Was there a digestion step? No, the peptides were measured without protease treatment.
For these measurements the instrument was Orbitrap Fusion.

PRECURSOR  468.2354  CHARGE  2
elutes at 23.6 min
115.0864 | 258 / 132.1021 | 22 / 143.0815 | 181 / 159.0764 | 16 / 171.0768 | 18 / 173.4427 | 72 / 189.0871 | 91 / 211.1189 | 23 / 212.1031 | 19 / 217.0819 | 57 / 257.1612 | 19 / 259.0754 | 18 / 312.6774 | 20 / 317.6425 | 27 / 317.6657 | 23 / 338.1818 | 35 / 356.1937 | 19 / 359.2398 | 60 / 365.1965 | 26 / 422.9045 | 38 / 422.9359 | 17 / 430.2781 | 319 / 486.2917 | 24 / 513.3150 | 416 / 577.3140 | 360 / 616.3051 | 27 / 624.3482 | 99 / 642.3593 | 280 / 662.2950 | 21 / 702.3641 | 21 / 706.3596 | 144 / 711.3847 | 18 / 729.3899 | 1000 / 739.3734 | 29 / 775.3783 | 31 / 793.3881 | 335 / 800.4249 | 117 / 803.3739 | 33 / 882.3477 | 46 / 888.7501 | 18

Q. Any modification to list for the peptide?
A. Affirmative: oxidation on M5.

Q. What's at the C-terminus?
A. It is leucine or isoleucine (L/I).

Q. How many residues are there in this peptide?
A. The peptide has 9 residues.

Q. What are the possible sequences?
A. AASEM[+15.9949]ARAL [confident]

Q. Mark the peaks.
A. a2 (115.0864); y1 (132.1021); b2 (143.0815); b3-H2O (212.1031); y3 (359.2398); y4 (430.2781); y5-CH4SO (513.3150); y5 (577.3140); y6-CH4SO (642.3593); y6 (706.3596); y7-CH4SO (729.3899); y7-H2O (775.3783); y7 (793.3881); y8-CH4SO (800.4249)

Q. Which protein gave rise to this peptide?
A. Cullin-9 (CUL9, Q8IWT3), residues 660 to 668.

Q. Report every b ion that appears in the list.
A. b2.